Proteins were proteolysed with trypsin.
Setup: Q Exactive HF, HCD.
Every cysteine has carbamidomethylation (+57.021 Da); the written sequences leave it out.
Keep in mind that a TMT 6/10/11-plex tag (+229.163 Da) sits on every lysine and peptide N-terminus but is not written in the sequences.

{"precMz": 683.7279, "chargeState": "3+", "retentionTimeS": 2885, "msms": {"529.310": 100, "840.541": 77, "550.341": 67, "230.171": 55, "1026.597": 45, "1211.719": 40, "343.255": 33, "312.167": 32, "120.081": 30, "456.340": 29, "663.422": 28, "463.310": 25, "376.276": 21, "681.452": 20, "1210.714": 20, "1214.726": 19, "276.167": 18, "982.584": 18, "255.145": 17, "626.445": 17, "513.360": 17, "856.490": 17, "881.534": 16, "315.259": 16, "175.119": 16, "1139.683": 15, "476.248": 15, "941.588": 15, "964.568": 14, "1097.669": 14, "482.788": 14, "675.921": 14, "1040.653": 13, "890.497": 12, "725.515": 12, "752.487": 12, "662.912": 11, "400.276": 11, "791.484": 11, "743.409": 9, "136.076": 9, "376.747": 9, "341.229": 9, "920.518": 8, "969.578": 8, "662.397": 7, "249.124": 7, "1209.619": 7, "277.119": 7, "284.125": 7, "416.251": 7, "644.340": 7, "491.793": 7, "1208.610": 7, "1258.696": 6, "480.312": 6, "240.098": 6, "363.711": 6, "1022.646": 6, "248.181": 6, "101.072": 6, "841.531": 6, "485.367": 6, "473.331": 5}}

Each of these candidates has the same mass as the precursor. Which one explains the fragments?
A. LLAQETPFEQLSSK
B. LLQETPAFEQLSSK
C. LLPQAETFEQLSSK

The answer is C, LLPQAETFEQLSSK.

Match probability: 99%
Fragment assignments: 101.072: Q immonium, 120.081: F immonium, 230.171: intact tag, 315.259: a(1), 343.255: b(1), 376.276: y(1), 456.340: b(2), 463.310: y(2), 550.341: y(3), 663.422: y(4), 681.452: b(4), 752.487: b(5), 791.484: y(5), 881.534: b(6), 920.518: y(6), 964.568: b(7)-H2O, 982.584: b(7), 1258.696: b(9)